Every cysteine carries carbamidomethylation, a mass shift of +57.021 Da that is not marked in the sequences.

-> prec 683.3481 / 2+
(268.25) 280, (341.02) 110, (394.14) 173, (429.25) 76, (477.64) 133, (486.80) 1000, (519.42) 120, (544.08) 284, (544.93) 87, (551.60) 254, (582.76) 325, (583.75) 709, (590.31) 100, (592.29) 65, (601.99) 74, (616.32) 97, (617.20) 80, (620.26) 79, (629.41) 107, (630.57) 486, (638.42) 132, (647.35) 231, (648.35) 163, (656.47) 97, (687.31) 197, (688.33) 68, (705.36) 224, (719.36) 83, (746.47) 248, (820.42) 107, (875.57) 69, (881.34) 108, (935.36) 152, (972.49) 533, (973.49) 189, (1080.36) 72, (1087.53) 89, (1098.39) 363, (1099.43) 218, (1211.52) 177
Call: YDDPEVQK(+8)DIK(+8)
ID confidence: 99%
Modifications: a heavy SILAC label on K8 and a heavy SILAC label on K11
Formula: C47[13C]12H92N10[15N]4O22
Calculated mass: 1364.6795 Da
Intensity explained: 52%
Bond coverage: 9 of 10
Precursor neutral mass: 1364.682 Da
Residues whose order the peaks leave open: K8-D9
Fragment matches: 268.25 -> y2, 394.14 -> b3, 429.25 -> y7-H2O++, 486.80 -> y8++, 519.42 -> y4, 592.29 -> a5, 601.99 -> y10++, 620.26 -> b5, 629.41 -> y5-H2O, 647.35 -> y5, 719.36 -> b6, 746.47 -> y6, 875.57 -> y7, 972.49 -> y8, 973.49 -> y8 isotope, 1080.36 -> b9-H2O, 1087.53 -> y9, 1098.39 -> b9, 1099.43 -> b9 isotope, 1211.52 -> b10

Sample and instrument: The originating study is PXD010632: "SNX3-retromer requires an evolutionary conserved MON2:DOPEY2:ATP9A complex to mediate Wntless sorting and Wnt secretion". organism=Homo sapiens. The study identifies interaction partners of the retromer-associated sorting nexin SNX3 in human cells to understand how SNX3-retromer sorts the Wnt chaperone Wntless. GFP, GFP-SNX3 and GFP-SNX12 expressing RPE-1 cells were SILAC-labelled, immunoisolated with GFP traps, pooled and analysed together in one multiplexed LC-MS/MS dataset. Experimental condition: strain: RPE-1; material: cell lysate; extract: GFP nanotrap immunoprecipitation; silac channels: GFP (light), GFP-SNX3 (medium), GFP-SNX12 (heavy). The proteins were cleaved with trypsin. Spectra from LTQ Orbitrap Velos, fragmentation method CID. Fragment tolerance: 0.5 m/z.